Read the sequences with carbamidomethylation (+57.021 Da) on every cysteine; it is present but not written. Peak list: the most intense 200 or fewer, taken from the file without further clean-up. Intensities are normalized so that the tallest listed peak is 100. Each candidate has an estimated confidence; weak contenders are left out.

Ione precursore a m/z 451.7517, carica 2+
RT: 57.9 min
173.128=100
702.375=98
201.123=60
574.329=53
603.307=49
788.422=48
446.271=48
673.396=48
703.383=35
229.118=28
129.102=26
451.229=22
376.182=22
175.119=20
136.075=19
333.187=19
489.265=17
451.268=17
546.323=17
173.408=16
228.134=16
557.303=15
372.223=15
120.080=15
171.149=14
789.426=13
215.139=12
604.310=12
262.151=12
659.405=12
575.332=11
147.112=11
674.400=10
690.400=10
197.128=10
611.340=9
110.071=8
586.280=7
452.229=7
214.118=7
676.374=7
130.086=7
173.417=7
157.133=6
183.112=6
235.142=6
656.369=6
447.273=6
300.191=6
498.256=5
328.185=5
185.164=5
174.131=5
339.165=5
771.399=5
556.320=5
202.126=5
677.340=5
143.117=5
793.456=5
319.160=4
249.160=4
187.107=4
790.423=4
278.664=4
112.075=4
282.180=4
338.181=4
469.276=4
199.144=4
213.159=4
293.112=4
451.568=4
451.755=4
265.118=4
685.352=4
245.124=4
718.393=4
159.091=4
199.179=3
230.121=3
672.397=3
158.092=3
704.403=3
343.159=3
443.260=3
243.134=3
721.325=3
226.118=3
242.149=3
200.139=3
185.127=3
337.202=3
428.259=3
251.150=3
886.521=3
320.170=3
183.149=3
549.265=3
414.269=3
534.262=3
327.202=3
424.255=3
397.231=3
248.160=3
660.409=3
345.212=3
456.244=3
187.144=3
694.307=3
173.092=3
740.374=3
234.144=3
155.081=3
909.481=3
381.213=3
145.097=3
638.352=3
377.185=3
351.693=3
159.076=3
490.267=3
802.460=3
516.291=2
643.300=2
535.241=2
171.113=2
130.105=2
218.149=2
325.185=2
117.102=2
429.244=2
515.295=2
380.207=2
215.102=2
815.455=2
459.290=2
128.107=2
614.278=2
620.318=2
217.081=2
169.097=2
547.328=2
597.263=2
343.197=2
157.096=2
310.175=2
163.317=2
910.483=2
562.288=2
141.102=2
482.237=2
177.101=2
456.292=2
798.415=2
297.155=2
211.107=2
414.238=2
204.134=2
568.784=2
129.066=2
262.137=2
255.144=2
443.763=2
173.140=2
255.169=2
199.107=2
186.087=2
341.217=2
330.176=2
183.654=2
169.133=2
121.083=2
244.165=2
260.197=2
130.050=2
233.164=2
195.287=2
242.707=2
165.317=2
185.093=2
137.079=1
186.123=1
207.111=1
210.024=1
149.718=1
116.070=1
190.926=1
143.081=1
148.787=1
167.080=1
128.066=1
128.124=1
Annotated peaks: 129.102 y1-H2O, 130.086 y1-NH3, 130.105 y1-H2O isotope, 147.112 y1, 173.128 a2, 183.112 b2-H2O, 186.123 y2-H2O, 187.107 y2-NH3, 201.123 b2, 202.126 b2 isotope, 204.134 y2, 282.180 b3-H2O, 300.191 b3, 351.693 y7^2, 429.244 y4, 456.244 b5-H2O, 586.280 y6-NH3, 603.307 y6, 604.310 y6 isotope, 685.352 y7-NH3, 702.375 y7, 703.383 y7 isotope, 815.455 y8
Top hit: SIVSSPQGK
Match probability: 0.50
Probable co-eluting peptide: LDVQLASR, 2+, precursor 451.26. Ions: 175.119 y1, 229.118 b2, 262.151 y2, 328.185 b3, 333.187 y3, 446.271 y4, 574.329 y5, 673.396 y6, 788.422 y7

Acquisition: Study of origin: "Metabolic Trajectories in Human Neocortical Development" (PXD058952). The analysed material came from Homo sapiens. Peptides were generated by digestion with trypsin. The measurements used Orbitrap Fusion as the mass spectrometer and HCD for fragmentation.